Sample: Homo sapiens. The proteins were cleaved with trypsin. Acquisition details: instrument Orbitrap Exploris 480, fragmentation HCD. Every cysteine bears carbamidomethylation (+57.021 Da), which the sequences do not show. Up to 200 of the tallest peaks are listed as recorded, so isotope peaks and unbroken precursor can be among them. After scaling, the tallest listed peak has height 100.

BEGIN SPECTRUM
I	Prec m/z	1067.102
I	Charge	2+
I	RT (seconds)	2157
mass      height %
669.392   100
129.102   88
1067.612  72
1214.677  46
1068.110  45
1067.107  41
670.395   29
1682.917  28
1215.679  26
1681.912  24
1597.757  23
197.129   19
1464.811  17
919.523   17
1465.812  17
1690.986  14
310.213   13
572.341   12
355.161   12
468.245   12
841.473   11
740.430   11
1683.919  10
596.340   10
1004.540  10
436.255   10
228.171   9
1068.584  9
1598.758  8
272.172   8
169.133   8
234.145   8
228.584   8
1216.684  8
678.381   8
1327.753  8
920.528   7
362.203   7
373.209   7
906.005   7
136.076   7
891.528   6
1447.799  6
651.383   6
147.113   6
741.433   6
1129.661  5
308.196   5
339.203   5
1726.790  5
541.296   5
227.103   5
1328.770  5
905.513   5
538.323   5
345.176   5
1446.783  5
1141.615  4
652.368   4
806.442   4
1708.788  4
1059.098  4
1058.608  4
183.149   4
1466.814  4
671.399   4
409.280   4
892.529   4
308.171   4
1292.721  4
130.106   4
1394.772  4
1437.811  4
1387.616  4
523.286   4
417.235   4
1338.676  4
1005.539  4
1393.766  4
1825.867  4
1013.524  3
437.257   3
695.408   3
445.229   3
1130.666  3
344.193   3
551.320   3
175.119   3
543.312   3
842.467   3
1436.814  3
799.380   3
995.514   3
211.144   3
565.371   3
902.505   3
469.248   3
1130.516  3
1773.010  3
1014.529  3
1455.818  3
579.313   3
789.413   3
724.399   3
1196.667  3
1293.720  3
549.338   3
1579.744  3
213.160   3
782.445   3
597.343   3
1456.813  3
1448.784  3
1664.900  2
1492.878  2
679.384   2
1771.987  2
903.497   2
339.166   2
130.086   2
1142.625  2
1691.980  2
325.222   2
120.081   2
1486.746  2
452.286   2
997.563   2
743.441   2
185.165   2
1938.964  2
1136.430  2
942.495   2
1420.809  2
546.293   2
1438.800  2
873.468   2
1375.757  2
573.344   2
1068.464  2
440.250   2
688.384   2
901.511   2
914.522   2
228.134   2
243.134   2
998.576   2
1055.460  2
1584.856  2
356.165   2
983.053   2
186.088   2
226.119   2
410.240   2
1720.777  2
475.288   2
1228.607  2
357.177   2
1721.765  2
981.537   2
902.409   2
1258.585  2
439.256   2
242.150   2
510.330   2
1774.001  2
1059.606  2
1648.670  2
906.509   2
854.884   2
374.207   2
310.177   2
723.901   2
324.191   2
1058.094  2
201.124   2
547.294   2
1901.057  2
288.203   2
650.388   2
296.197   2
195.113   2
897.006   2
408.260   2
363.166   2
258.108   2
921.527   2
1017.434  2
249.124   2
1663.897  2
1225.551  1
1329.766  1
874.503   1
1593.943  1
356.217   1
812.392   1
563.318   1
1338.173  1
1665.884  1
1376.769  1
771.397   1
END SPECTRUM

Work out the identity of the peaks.
129.10 is y1-H2O, 130.09 is y1-NH3, 130.11 is y1-H2O isotope, 136.08 is immonium Y, 147.11 is y1, 183.15 is int(LP-CO), 185.17 is int(LV-CO), 195.11 is int(PP), 197.13 is a2, 211.14 is int(LP), 213.16 is int(LV), 227.10 is int(PE), 228.17 is int(VK), 234.15 is y2, 242.15 is int(QL), 258.11 is int(EQ), 296.20 is a3, 308.20 is int(PPL), 324.19 is b3, 325.22 is int(VKP), 339.20 is int(QLP), 344.19 is y3-H2O, 345.18 is y3-NH3, 355.16 is int(PEQ), 356.17 is int(PEQ) isotope, 362.20 is y3, 374.21 is int(PIY), 436.26 is int(PPLQ), 437.26 is int(PPLQ) isotope, 452.29 is b4, 468.25 is int(PEQL), 469.25 is int(PEQL) isotope, 475.29 is y4, 523.29 is int(PPLQS), 546.29 is int(PIYTA), 547.29 is int(PIYTA) isotope, 549.34 is b5, 572.34 is y5, 573.34 is y5 isotope, 650.39 is a6, 651.38 is y6-H2O, 652.37 is y6-NH3, 669.39 is y6, 670.40 is y6 isotope, 671.40 is y6 2nd isotope, 678.38 is b6, 679.38 is b6 isotope, 688.38 is b12-H2O 2+, 723.90 is b13-H2O 2+, 724.40 is b13-NH3 2+, 740.43 is y7, 741.43 is y7 isotope, 789.41 is b7-NH3, 806.44 is b7, 841.47 is y8, 891.53 is a8, 892.53 is a8 isotope, 897.01 is y16-NH3 2+, 901.51 is b8-H2O, 902.51 is b8-NH3, 905.51 is y16 2+, 919.52 is b8, 920.53 is b8 isotope, 921.53 is b8 2nd isotope, 1004.54 is y9, 1005.54 is y9 isotope, 1058.09 is precursor-H2O 2+, 1067.11 is precursor 2+, 1067.61 is precursor 2+ isotope, 1068.11 is precursor 2+ 2nd isotope, 1129.66 is b10, 1130.67 is b10 isotope, 1196.67 is y11-H2O, 1214.68 is y11, 1215.68 is y11 isotope, 1216.68 is y11 2nd isotope, 1292.72 is b11, 1293.72 is b11 isotope, 1327.75 is y12, 1375.76 is b12-H2O, 1376.77 is b12-H2O isotope, 1393.77 is b12, 1394.77 is b12 isotope, 1436.81 is a13, 1437.81 is y13-H2O, 1446.78 is b13-H2O, 1447.80 is b13-NH3, 1455.82 is y13, 1456.81 is y13 isotope, 1464.81 is b13, 1465.81 is b13 isotope, 1466.81 is b13 2nd isotope, 1584.86 is y14, 1663.90 is y15-H2O, 1664.90 is y15-NH3, 1681.91 is y15, 1682.92 is y15 isotope, 1683.92 is y15 2nd isotope, 1771.99 is b16

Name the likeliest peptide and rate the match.
[-17.0265]-QLVKPEQLPIYTAPPLQSK
Estimated probability: 0.99
Alternative assignments: nothing close